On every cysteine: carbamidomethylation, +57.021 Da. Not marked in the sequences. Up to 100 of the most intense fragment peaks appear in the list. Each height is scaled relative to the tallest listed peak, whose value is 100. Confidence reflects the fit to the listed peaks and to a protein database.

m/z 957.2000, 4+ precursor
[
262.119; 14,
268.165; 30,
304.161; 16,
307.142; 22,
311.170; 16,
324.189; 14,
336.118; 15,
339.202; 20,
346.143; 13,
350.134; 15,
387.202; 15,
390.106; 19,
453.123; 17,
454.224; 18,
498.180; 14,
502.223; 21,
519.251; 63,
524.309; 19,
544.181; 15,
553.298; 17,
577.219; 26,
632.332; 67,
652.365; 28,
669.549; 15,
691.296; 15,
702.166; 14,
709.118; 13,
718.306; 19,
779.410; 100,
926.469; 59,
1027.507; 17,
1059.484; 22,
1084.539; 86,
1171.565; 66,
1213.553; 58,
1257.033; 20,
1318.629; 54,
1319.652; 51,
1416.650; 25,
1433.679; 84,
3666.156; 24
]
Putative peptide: ELVQTVNCDPGLAVGYDEFNAVDFSGTFFINTER picked at isotope +1
Probability: 0.90
Also possible: none found
Backbone bonds with an ion: 12 of 33 | Protein: Thrombospondin-1 (THBS1, P07996) | Precursor neutral mass: 3824.771 Da (M+1 peak) | Order taken from the database: E1-D9, P10-G11, L12-V22, N31-T32, E33-R34
Ion assignments:
ion	m/z
y2	304.161
y4	519.251
y5	632.332
y6	779.410
y7	926.469
y8	1027.507
y9	1084.539
y10	1171.565
y11	1318.629
y12	1433.679
b9	1059.484
b11	1213.553
y3-H2O	387.202
y4-NH3	502.223
y12-NH3	1416.650
b3-H2O	324.189
b5-H2O	553.298
b6-H2O	652.365
internal-FN	262.119
internal-PGL	268.165
internal-GYD	336.118
internal-PGLA	339.202
internal-DFS	350.134
internal-NCD	390.106

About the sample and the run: The sample was prepared from Homo sapiens. Sample conditions: health: Merkel cell carcinoma; material: extracellular vesicles (exosomes) from cell culture; strain: MCC13. The enzyme used for digestion was trypsin. Precursor fragmentation: HCD.